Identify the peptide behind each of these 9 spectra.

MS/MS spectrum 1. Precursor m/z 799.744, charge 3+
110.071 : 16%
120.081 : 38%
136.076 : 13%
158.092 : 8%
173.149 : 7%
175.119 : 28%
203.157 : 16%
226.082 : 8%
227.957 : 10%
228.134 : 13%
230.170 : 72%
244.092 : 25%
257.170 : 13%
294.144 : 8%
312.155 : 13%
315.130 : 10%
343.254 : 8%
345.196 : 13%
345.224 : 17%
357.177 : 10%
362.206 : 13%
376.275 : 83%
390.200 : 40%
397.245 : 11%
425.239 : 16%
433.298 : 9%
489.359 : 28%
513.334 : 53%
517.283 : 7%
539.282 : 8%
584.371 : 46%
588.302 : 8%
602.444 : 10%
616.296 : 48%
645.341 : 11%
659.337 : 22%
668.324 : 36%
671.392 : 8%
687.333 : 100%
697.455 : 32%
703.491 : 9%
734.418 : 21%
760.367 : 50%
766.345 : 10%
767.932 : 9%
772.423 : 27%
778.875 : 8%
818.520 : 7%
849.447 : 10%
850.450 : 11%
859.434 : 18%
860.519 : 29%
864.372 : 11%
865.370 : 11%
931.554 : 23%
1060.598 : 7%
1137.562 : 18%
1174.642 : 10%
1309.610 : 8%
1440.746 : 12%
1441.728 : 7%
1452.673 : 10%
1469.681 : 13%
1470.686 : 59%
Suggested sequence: [TMT6plex]-ESAQDVNEEFNSDTLLK[TMT6plex]
Reliability: high, 99%
Chemical formula: C97[13C]8H167N23[15N]2O38
Monoisotopic mass: 2396.2113 Da
Backbone bonds with an ion: 9 of 16
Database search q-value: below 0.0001
Peaks accounted for:
110.071 : 16% <?>
120.081 : 38% <imm(F)>
136.076 : 13% <?>
158.092 : 8% <?>
173.149 : 7% <?>
175.119 : 28% <?>
203.157 : 16% <?>
226.082 : 8% <?>
227.957 : 10% <?>
228.134 : 13% <?>
230.170 : 72% <whole tag>
244.092 : 25% <?>
257.170 : 13% <?>
294.144 : 8% <?>
312.155 : 13% <?>
315.130 : 10% <?>
343.254 : 8% <?>
345.196 : 13% <?>
345.224 : 17% <?>
357.177 : 10% <?>
362.206 : 13% <?>
376.275 : 83% <y(1)>
390.200 : 40% <?>
397.245 : 11% <?>
425.239 : 16% <?>
433.298 : 9% <?>
489.359 : 28% <y(2)>
513.334 : 53% <?>
517.283 : 7% <b(3)>
539.282 : 8% <?>
584.371 : 46% <?>
588.302 : 8% <?>
602.444 : 10% <y(3)>
616.296 : 48% <?>
645.341 : 11% <b(4)>
659.337 : 22% <?>
668.324 : 36% <?>
671.392 : 8% <?>
687.333 : 100% <?>
697.455 : 32% <?>
703.491 : 9% <y(4)>
734.418 : 21% <?>
760.367 : 50% <b(5)>
766.345 : 10% <?>
767.932 : 9% <?>
772.423 : 27% <?>
778.875 : 8% <?>
818.520 : 7% <y(5)>
849.447 : 10% <?>
850.450 : 11% <?>
859.434 : 18% <b(6)>
860.519 : 29% <?>
864.372 : 11% <?>
865.370 : 11% <?>
931.554 : 23% <?>
1060.598 : 7% <?>
1137.562 : 18% <?>
1174.642 : 10% <?>
1309.610 : 8% <?>
1440.746 : 12% <?>
1441.728 : 7% <?>
1452.673 : 10% <?>
1469.681 : 13% <?>
1470.686 : 59% <?>

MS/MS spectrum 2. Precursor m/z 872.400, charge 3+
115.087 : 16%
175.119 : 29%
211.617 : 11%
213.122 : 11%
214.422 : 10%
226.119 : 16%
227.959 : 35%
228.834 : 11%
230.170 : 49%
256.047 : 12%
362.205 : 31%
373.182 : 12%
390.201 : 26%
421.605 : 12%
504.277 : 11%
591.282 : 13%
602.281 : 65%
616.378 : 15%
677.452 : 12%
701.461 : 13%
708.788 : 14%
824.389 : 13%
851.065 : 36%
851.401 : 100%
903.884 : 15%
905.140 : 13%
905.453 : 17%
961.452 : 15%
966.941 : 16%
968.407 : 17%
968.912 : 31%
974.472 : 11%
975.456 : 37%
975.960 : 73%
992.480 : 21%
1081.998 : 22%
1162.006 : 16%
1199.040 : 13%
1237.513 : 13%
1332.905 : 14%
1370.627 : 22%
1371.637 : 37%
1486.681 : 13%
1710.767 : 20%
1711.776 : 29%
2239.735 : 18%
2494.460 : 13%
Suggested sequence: [TMT6plex]-C[Carbamidomethyl]PDM[Oxidation]RPQDSGAYSC[Carbamidomethyl]EIINTR
Reliability: fairly high, 90%
Chemical formula: C103[13C]4H172N31[15N]O38S3
Monoisotopic mass: 2614.1777 Da
Backbone bonds with an ion: 7 of 19
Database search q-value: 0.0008
Peaks accounted for:
115.087 : 16% <?>
175.119 : 29% <y(1)>
211.617 : 11% <?>
213.122 : 11% <?>
214.422 : 10% <?>
226.119 : 16% <?>
227.959 : 35% <?>
228.834 : 11% <?>
230.170 : 49% <whole tag>
256.047 : 12% <?>
362.205 : 31% <a(1)>
373.182 : 12% <y(3)-NH3>
390.201 : 26% <b(1)>
421.605 : 12% <?>
504.277 : 11% <?>
591.282 : 13% <?>
602.281 : 65% <b(3)>
616.378 : 15% <y(5)>
677.452 : 12% <?>
701.461 : 13% <?>
708.788 : 14% <?>
824.389 : 13% <?>
851.065 : 36% <precursor-CH4SO 3+>
851.401 : 100% <precursor-CH4SO 3+ isotope>
903.884 : 15% <?>
905.140 : 13% <?>
905.453 : 17% <y(7)>
961.452 : 15% <?>
966.941 : 16% <?>
968.407 : 17% <?>
968.912 : 31% <?>
974.472 : 11% <y(8)-H2O>
975.456 : 37% <y(8)-NH3>
975.960 : 73% <?>
992.480 : 21% <y(8)>
1081.998 : 22% <?>
1162.006 : 16% <b(18)-NH3 2+>
1199.040 : 13% <?>
1237.513 : 13% <?>
1332.905 : 14% <?>
1370.627 : 22% <y(12)>
1371.637 : 37% <?>
1486.681 : 13% <?>
1710.767 : 20% <?>
1711.776 : 29% <?>
2239.735 : 18% <?>
2494.460 : 13% <?>

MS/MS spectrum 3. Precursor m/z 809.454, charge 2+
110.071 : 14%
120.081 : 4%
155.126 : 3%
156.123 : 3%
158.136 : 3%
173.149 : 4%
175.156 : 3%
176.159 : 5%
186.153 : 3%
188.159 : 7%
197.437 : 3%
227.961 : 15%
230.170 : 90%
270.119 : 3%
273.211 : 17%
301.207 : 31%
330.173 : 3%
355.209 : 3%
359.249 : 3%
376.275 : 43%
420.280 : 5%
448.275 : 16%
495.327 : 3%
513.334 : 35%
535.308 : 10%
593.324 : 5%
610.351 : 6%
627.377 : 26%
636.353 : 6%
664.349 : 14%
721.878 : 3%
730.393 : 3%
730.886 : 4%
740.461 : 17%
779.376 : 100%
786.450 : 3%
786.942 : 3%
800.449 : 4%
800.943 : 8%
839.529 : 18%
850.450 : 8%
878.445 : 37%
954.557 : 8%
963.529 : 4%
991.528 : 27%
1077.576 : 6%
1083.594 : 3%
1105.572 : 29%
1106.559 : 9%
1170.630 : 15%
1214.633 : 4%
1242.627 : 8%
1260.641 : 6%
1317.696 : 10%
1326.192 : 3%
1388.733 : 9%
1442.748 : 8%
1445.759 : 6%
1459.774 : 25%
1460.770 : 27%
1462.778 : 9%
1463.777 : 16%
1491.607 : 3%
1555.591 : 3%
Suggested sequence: [TMT6plex]-AFSEDVLNHK[TMT6plex]
Reliability: high, 99%
Chemical formula: C67[13C]8H118N16[15N]2O21
Monoisotopic mass: 1616.8928 Da
Backbone bonds with an ion: 9 of 9
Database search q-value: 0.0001
Peaks accounted for:
110.071 : 14% <imm(H)>
120.081 : 4% <imm(F)>
155.126 : 3% <?>
156.123 : 3% <?>
158.136 : 3% <?>
173.149 : 4% <?>
175.156 : 3% <?>
176.159 : 5% <?>
186.153 : 3% <?>
188.159 : 7% <?>
197.437 : 3% <?>
227.961 : 15% <?>
230.170 : 90% <whole tag>
270.119 : 3% <?>
273.211 : 17% <a(1)>
301.207 : 31% <b(1)>
330.173 : 3% <?>
355.209 : 3% <?>
359.249 : 3% <y(1)-NH3>
376.275 : 43% <y(1)>
420.280 : 5% <a(2)>
448.275 : 16% <b(2)>
495.327 : 3% <y(2)-H2O>
513.334 : 35% <y(2)>
535.308 : 10% <b(3)>
593.324 : 5% <?>
610.351 : 6% <y(3)-NH3>
627.377 : 26% <y(3)>
636.353 : 6% <a(4)>
664.349 : 14% <b(4)>
721.878 : 3% <?>
730.393 : 3% <?>
730.886 : 4% <?>
740.461 : 17% <y(4)>
779.376 : 100% <b(5)>
786.450 : 3% <?>
786.942 : 3% <?>
800.449 : 4% <precursor-H2O 2+>
800.943 : 8% <precursor-NH3 2+>
839.529 : 18% <y(5)>
850.450 : 8% <a(6)>
878.445 : 37% <b(6)>
954.557 : 8% <y(6)>
963.529 : 4% <a(7)>
991.528 : 27% <b(7)>
1077.576 : 6% <a(8)>
1083.594 : 3% <y(7)>
1105.572 : 29% <b(8)>
1106.559 : 9% <?>
1170.630 : 15% <y(8)>
1214.633 : 4% <a(9)>
1242.627 : 8% <b(9)>
1260.641 : 6% <?>
1317.696 : 10% <y(9)>
1326.192 : 3% <?>
1388.733 : 9% <?>
1442.748 : 8% <?>
1445.759 : 6% <?>
1459.774 : 25% <?>
1460.770 : 27% <?>
1462.778 : 9% <?>
1463.777 : 16% <?>
1491.607 : 3% <?>
1555.591 : 3% <?>

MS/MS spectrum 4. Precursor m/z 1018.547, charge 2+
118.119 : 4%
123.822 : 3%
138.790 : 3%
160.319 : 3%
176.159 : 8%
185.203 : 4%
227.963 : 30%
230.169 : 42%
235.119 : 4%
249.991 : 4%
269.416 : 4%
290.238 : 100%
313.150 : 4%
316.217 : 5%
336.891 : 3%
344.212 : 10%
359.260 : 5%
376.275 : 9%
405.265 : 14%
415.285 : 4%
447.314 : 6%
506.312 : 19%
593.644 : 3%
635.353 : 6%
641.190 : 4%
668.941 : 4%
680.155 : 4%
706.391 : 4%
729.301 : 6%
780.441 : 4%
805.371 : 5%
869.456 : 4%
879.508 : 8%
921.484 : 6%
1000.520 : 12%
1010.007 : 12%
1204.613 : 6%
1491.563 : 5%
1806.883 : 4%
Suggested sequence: [TMT6plex]-NPHSDTYIVFGEAK[TMT6plex]
Reliability: fairly high, 90%
Chemical formula: C87[13C]8H144N20[15N]2O27
Monoisotopic mass: 2035.0780 Da
Backbone bonds with an ion: 5 of 13
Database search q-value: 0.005
Peaks accounted for:
118.119 : 4% <?>
123.822 : 3% <?>
138.790 : 3% <?>
160.319 : 3% <?>
176.159 : 8% <?>
185.203 : 4% <?>
227.963 : 30% <?>
230.169 : 42% <whole tag>
235.119 : 4% <?>
249.991 : 4% <?>
269.416 : 4% <?>
290.238 : 100% <?>
313.150 : 4% <?>
316.217 : 5% <a(1)>
336.891 : 3% <?>
344.212 : 10% <b(1)>
359.260 : 5% <?>
376.275 : 9% <y(1)>
405.265 : 14% <?>
415.285 : 4% <?>
447.314 : 6% <y(2)>
506.312 : 19% <?>
593.644 : 3% <?>
635.353 : 6% <?>
641.190 : 4% <?>
668.941 : 4% <?>
680.155 : 4% <?>
706.391 : 4% <?>
729.301 : 6% <?>
780.441 : 4% <y(5)>
805.371 : 5% <?>
869.456 : 4% <?>
879.508 : 8% <y(6)>
921.484 : 6% <?>
1000.520 : 12% <?>
1010.007 : 12% <?>
1204.613 : 6% <?>
1491.563 : 5% <?>
1806.883 : 4% <?>

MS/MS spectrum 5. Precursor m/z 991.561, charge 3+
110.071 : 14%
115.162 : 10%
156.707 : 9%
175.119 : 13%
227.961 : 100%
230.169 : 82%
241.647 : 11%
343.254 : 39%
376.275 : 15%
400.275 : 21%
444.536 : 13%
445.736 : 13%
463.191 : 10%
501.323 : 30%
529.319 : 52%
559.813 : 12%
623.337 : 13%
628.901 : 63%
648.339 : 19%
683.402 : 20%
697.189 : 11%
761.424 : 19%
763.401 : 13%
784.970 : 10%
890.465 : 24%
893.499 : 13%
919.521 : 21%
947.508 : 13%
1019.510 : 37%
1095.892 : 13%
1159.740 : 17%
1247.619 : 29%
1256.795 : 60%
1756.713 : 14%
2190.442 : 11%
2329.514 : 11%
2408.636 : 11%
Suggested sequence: [TMT6plex]-SETTIEEIDIENLPPSELK[TMT6plex]K[TMT6plex]
Reliability: fairly high, 90%
Chemical formula: C123[13C]12H225N26[15N]3O44
Monoisotopic mass: 2971.6574 Da
Backbone bonds with an ion: 8 of 19
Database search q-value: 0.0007
Peaks accounted for:
110.071 : 14% <?>
115.162 : 10% <?>
156.707 : 9% <?>
175.119 : 13% <?>
227.961 : 100% <?>
230.169 : 82% <whole tag>
241.647 : 11% <?>
343.254 : 39% <?>
376.275 : 15% <y(1)>
400.275 : 21% <?>
444.536 : 13% <?>
445.736 : 13% <?>
463.191 : 10% <?>
501.323 : 30% <?>
529.319 : 52% <?>
559.813 : 12% <?>
623.337 : 13% <?>
628.901 : 63% <y(7) 2+>
648.339 : 19% <b(4)>
683.402 : 20% <?>
697.189 : 11% <?>
761.424 : 19% <b(5)>
763.401 : 13% <?>
784.970 : 10% <?>
890.465 : 24% <b(6)>
893.499 : 13% <?>
919.521 : 21% <?>
947.508 : 13% <?>
1019.510 : 37% <b(7)>
1095.892 : 13% <?>
1159.740 : 17% <y(6)>
1247.619 : 29% <b(9)>
1256.795 : 60% <y(7)>
1756.713 : 14% <?>
2190.442 : 11% <?>
2329.514 : 11% <?>
2408.636 : 11% <?>

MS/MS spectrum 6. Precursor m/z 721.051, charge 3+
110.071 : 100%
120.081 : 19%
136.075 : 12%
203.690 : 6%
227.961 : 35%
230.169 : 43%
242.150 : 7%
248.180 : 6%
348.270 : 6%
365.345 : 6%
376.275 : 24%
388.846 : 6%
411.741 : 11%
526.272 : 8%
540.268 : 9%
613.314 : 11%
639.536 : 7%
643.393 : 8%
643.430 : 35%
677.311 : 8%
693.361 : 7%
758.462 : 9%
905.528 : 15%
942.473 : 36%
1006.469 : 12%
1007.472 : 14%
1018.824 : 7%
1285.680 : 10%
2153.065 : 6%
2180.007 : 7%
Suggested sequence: [TMT6plex]-M[Oxidation]GNEITDHIFDGPLK[TMT6plex]
Reliability: fairly high, 90%
Chemical formula: C90[13C]8H155N21[15N]2O29S
Monoisotopic mass: 2160.1291 Da
Backbone bonds with an ion: 6 of 14
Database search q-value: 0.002
Peaks accounted for:
110.071 : 100% <imm(H)>
120.081 : 19% <imm(F)>
136.075 : 12% <?>
203.690 : 6% <?>
227.961 : 35% <?>
230.169 : 43% <whole tag>
242.150 : 7% <?>
248.180 : 6% <?>
348.270 : 6% <?>
365.345 : 6% <?>
376.275 : 24% <y(1)>
388.846 : 6% <?>
411.741 : 11% <?>
526.272 : 8% <?>
540.268 : 9% <?>
613.314 : 11% <b(4)-CH4SO>
639.536 : 7% <?>
643.393 : 8% <?>
643.430 : 35% <y(4)>
677.311 : 8% <b(4)>
693.361 : 7% <?>
758.462 : 9% <y(5)>
905.528 : 15% <y(6)>
942.473 : 36% <b(7)-CH4SO>
1006.469 : 12% <b(7)>
1007.472 : 14% <b(7) isotope>
1018.824 : 7% <?>
1285.680 : 10% <?>
2153.065 : 6% <?>
2180.007 : 7% <?>

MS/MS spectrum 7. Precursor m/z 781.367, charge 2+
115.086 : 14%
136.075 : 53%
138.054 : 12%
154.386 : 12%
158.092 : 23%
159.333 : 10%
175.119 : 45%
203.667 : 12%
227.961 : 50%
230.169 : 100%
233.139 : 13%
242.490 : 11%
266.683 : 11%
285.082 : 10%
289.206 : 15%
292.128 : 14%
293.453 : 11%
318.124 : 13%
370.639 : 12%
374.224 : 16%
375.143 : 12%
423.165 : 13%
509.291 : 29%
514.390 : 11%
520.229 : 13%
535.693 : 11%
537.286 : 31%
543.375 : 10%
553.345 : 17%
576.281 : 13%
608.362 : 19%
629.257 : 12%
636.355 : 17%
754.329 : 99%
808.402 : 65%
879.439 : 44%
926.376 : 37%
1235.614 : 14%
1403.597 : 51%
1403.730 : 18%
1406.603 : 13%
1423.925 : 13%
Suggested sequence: [TMT6plex]-SGYVGDAYQGC[Carbamidomethyl]R
Reliability: high, 99%
Chemical formula: C63[13C]4H101N18[15N]O22S
Monoisotopic mass: 1560.7194 Da
Backbone bonds with an ion: 7 of 11
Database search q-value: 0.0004
Peaks accounted for:
115.086 : 14% <?>
136.075 : 53% <imm(Y)>
138.054 : 12% <?>
154.386 : 12% <?>
158.092 : 23% <y(1)-NH3>
159.333 : 10% <?>
175.119 : 45% <y(1)>
203.667 : 12% <?>
227.961 : 50% <?>
230.169 : 100% <whole tag>
233.139 : 13% <?>
242.490 : 11% <?>
266.683 : 11% <?>
285.082 : 10% <?>
289.206 : 15% <a(1)>
292.128 : 14% <internal-YQ>
293.453 : 11% <?>
318.124 : 13% <y(2)-NH3>
370.639 : 12% <?>
374.224 : 16% <b(2)>
375.143 : 12% <y(3)-NH3>
423.165 : 13% <?>
509.291 : 29% <a(3)>
514.390 : 11% <?>
520.229 : 13% <y(4)>
535.693 : 11% <?>
537.286 : 31% <b(3)>
543.375 : 10% <?>
553.345 : 17% <?>
576.281 : 13% <?>
608.362 : 19% <a(4)>
629.257 : 12% <?>
636.355 : 17% <b(4)>
754.329 : 99% <y(6)>
808.402 : 65% <b(6)>
879.439 : 44% <b(7)>
926.376 : 37% <y(8)>
1235.614 : 14% <?>
1403.597 : 51% <?>
1403.730 : 18% <?>
1406.603 : 13% <?>
1423.925 : 13% <?>

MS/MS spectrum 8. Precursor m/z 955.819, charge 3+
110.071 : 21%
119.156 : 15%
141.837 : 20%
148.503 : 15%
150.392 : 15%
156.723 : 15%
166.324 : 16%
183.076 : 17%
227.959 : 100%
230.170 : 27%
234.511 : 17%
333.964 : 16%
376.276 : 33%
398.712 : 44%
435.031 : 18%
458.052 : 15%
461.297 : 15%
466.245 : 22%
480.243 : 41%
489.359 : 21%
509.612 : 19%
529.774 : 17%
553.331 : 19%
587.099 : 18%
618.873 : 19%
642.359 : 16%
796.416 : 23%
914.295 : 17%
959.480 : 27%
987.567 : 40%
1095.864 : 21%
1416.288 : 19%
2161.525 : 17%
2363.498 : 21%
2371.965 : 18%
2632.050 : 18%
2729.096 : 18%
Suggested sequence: [TMT6plex]-SVHQDYVNGANSFTEPNEGTLK[TMT6plex]
Reliability: fairly high, 90%
Chemical formula: C119[13C]8H195N31[15N]2O42
Monoisotopic mass: 2864.4346 Da
Backbone bonds with an ion: 7 of 21
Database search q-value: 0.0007
Peaks accounted for:
110.071 : 21% <imm(H)>
119.156 : 15% <?>
141.837 : 20% <?>
148.503 : 15% <?>
150.392 : 15% <?>
156.723 : 15% <?>
166.324 : 16% <?>
183.076 : 17% <?>
227.959 : 100% <?>
230.170 : 27% <whole tag>
234.511 : 17% <?>
333.964 : 16% <?>
376.276 : 33% <y(1)>
398.712 : 44% <b(5) 2+>
435.031 : 18% <?>
458.052 : 15% <?>
461.297 : 15% <?>
466.245 : 22% <?>
480.243 : 41% <b(6) 2+>
489.359 : 21% <y(2)>
509.612 : 19% <?>
529.774 : 17% <b(7) 2+>
553.331 : 19% <b(3)>
587.099 : 18% <?>
618.873 : 19% <?>
642.359 : 16% <?>
796.416 : 23% <b(5)>
914.295 : 17% <?>
959.480 : 27% <b(6)>
987.567 : 40% <y(7)>
1095.864 : 21% <?>
1416.288 : 19% <?>
2161.525 : 17% <?>
2363.498 : 21% <?>
2371.965 : 18% <?>
2632.050 : 18% <?>
2729.096 : 18% <?>

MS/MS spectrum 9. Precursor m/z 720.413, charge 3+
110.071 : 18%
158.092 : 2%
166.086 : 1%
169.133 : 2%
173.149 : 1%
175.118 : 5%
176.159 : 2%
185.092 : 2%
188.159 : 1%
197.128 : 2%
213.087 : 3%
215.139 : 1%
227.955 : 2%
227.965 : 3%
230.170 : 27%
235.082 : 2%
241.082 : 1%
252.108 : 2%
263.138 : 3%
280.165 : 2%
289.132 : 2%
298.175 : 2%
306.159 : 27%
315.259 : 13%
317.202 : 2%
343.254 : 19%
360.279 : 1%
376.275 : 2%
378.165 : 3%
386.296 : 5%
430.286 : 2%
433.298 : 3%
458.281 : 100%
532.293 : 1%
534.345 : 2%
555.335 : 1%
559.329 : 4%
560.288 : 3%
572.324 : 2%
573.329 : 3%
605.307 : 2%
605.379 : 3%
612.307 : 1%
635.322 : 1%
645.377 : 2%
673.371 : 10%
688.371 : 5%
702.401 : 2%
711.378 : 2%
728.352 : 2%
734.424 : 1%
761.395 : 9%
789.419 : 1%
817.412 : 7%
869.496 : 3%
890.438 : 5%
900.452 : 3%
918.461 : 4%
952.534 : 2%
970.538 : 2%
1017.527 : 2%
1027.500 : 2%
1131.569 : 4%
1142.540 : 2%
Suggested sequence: [TMT6plex]-EGGSIPVTLTLQEATGK[TMT6plex]
Reliability: fairly high, 90%
Chemical formula: C89[13C]8H165N21[15N]2O31
Monoisotopic mass: 2158.2251 Da
Backbone bonds with an ion: 9 of 16
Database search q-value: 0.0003
Peaks accounted for:
110.071 : 18% <?>
158.092 : 2% <?>
166.086 : 1% <?>
169.133 : 2% <?>
173.149 : 1% <?>
175.118 : 5% <?>
176.159 : 2% <?>
185.092 : 2% <?>
188.159 : 1% <?>
197.128 : 2% <?>
213.087 : 3% <?>
215.139 : 1% <?>
227.955 : 2% <?>
227.965 : 3% <?>
230.170 : 27% <whole tag>
235.082 : 2% <?>
241.082 : 1% <?>
252.108 : 2% <?>
263.138 : 3% <?>
280.165 : 2% <?>
289.132 : 2% <?>
298.175 : 2% <?>
306.159 : 27% <?>
315.259 : 13% <?>
317.202 : 2% <?>
343.254 : 19% <?>
360.279 : 1% <?>
376.275 : 2% <y(1)>
378.165 : 3% <?>
386.296 : 5% <?>
430.286 : 2% <?>
433.298 : 3% <y(2)>
458.281 : 100% <?>
532.293 : 1% <a(4)>
534.345 : 2% <y(3)>
555.335 : 1% <?>
559.329 : 4% <?>
560.288 : 3% <b(4)>
572.324 : 2% <?>
573.329 : 3% <?>
605.307 : 2% <?>
605.379 : 3% <y(4)>
612.307 : 1% <?>
635.322 : 1% <?>
645.377 : 2% <a(5)>
673.371 : 10% <b(5)>
688.371 : 5% <?>
702.401 : 2% <?>
711.378 : 2% <?>
728.352 : 2% <?>
734.424 : 1% <y(5)>
761.395 : 9% <?>
789.419 : 1% <?>
817.412 : 7% <?>
869.496 : 3% <b(7)>
890.438 : 5% <?>
900.452 : 3% <?>
918.461 : 4% <?>
952.534 : 2% <b(8)-H2O>
970.538 : 2% <b(8)>
1017.527 : 2% <?>
1027.500 : 2% <?>
1131.569 : 4% <?>
1142.540 : 2% <?>

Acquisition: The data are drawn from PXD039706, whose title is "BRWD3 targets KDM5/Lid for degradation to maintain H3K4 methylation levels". The specimen is from Drosophila melanogaster. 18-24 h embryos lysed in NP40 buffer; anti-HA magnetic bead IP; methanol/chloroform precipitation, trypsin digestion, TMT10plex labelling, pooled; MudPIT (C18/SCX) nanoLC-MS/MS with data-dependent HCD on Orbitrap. Experimental condition: material: embryos; time: 18-24 h after egg laying; extract: anti-HA immunoprecipitation; mixed conditions: BRWD3-HA IP and Oregon-R control IP, 3 replicates each. The peptides come from proteins digested with trypsin. Instrument used: Orbitrap Fusion. Fragmentation used: HCD.